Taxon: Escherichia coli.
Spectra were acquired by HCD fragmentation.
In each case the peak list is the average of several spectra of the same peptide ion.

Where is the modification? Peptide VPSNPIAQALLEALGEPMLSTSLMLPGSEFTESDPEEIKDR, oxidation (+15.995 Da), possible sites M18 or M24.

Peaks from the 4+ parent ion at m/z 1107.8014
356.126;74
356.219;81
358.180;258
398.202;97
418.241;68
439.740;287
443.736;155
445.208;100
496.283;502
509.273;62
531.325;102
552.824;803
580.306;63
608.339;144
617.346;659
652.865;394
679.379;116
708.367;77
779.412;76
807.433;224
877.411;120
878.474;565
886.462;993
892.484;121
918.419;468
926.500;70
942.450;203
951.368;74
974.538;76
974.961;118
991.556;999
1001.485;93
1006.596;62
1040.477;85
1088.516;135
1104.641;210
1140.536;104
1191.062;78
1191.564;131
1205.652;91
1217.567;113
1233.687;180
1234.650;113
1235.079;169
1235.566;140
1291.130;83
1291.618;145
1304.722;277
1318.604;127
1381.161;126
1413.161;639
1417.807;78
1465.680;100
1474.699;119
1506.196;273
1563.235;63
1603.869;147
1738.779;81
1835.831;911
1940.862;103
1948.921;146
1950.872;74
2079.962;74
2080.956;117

The modification resides on M18; written in full, VPSNPIAQALLEALGEPM[Oxidation]LSTSLMLPGSEFTESDPEEIKDR. M18 accounts for y18^2 at 1040.477, y20^2 at 1140.536 and y23^2 at 1291.130, which M24 cannot do.

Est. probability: 0.98
Matched peaks: [(418.241, "y3"), (531.325, "y4"), (886.462, "y7"), (443.736, "y7^2"), (1001.485, "y8"), (1088.516, "y9"), (1217.567, "y10"), (1318.604, "y11"), (1465.680, "y12"), (1738.779, "y15"), (1835.831, "y16"), (918.419, "y16^2"), (1948.921, "y17"), (974.961, "y17^2"), (2079.962, "y18"), (1040.477, "y18^2"), (1140.536, "y20^2"), (1191.062, "y21^2"), (1291.130, "y23^2"), (1413.161, "y25^2"), (942.450, "y25^3"), (1506.196, "y27^2"), (398.202, "b4"), (608.339, "b6"), (679.379, "b7"), (807.433, "b8"), (878.474, "b9"), (991.556, "b10"), (1104.641, "b11"), (1233.687, "b12"), (1304.722, "b13"), (1417.807, "b14"), (1603.869, "b16"), (1381.161, "y25-64^2"), (974.538, "b10-17"), (356.219, "internal-LLE"), (358.180, "internal-PM[Oxidation]L"), (445.208, "internal-PM[Oxidation]LS"), (509.273, "internal-PSNPI"), (580.306, "internal-PSNPIA"), (1191.564, "y21^2 M+1"), (1291.618, "y23^2 M+1"), (2080.956, "y18 M+1")]